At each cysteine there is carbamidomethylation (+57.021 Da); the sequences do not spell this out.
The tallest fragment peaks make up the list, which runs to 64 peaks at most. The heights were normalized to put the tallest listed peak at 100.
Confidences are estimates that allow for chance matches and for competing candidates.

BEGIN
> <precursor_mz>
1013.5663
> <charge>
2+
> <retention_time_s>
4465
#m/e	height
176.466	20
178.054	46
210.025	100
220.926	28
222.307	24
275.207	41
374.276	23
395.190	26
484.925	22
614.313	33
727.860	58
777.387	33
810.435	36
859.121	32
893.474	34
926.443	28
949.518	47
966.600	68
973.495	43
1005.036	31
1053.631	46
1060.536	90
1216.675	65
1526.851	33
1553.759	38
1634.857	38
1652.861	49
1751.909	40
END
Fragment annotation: 275.207 y2 +KK | 374.276 y3 +V | 966.600 y9 | 1053.631 y10 +S | 1216.675 y11 +Y | 1526.851 y15 | 949.518 y18^2+ +LEE | 614.313 b6 | 810.435 b8 +PV | 973.495 b9 +Y | 1060.536 b10 +S | 727.860 b14^2+ | 1553.759 b15 +V | 777.387 b15^2+ | 1652.861 b16 +V | 1751.909 b17 +V | 1634.857 b16-H2O | 1005.036 precursor-NH3^2+ | 395.190 internal PPAE
Proposed peptide: KLEEGGPVYSPPAEVVVKK
Confidence in the match: high
Modifications: none
Elemental formula: C93H152N22O28
Mass error: +1.7 ppm
Explained intensity: 72%
Cleavages seen: 10 of 18
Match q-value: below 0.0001
Residues the ladder does not order: L2-E4, P7-V8, P11-E14

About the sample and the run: Organisms in this study: Homo sapiens and Mus musculus. enzyme=trypsin. The measurements were made on Q Exactive.